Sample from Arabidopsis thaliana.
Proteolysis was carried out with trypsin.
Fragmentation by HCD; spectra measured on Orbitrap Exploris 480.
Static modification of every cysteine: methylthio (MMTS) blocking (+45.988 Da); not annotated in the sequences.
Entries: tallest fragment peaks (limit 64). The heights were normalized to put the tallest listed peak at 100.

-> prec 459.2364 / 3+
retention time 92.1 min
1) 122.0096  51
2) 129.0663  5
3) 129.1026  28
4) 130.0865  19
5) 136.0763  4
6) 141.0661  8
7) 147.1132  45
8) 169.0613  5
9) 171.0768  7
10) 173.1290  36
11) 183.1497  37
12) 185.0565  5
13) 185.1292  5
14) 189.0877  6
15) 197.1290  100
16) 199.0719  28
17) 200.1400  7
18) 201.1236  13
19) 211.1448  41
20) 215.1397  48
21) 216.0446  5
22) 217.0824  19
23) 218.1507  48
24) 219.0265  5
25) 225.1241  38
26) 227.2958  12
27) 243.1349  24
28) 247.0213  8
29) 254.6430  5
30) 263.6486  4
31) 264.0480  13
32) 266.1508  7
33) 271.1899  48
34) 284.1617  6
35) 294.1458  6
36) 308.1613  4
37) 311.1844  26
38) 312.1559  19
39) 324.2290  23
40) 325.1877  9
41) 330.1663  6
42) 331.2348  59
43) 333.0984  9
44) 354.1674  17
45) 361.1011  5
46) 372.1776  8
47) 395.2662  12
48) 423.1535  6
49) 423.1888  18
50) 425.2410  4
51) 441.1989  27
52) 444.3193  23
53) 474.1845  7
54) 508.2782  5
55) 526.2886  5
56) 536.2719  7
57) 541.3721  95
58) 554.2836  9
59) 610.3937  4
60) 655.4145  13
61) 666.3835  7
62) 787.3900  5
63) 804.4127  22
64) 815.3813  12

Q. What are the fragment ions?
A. 541.3721 is y5; 331.2348 is y3; 218.1507 is y2; 215.1397 is a2; 271.1899 is y5++; 147.1132 is y1; 211.1448 is internal-PI; 225.1241 is b2-H2O; 183.1497 is internal-PI-CO; 129.1026 is y1-H2O; 199.0719 is internal-ES-H2O; 441.1989 is b4-H2O; 243.1349 is b2; 444.3193 is y4; 324.2290 is internal-PII; 804.4127 is y7; 130.0865 is y1-NH3; 312.1559 is internal-LES-H2O; 217.0824 is internal-ES; 354.1674 is b3-H2O; 655.4145 is y6; 264.0480 is internal-CN; 201.1236 is y2-NH3; 395.2662 is internal-PIIA; 554.2836 is b5-H2O; 325.1877 is internal-NPI; 372.1776 is b3; 474.1845 is internal-ICNP; 200.1400 is y2-H2O; 189.0877 is internal-ES-CO; 330.1663 is internal-LES; 185.1292 is internal-IA; 361.1011 is internal-CNP; 787.3900 is y7-NH3

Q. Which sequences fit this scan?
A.
1. ELESICNPIIAK 99%

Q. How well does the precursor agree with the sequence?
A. Error -1.0 ppm vs. calculated m/z 459.2368.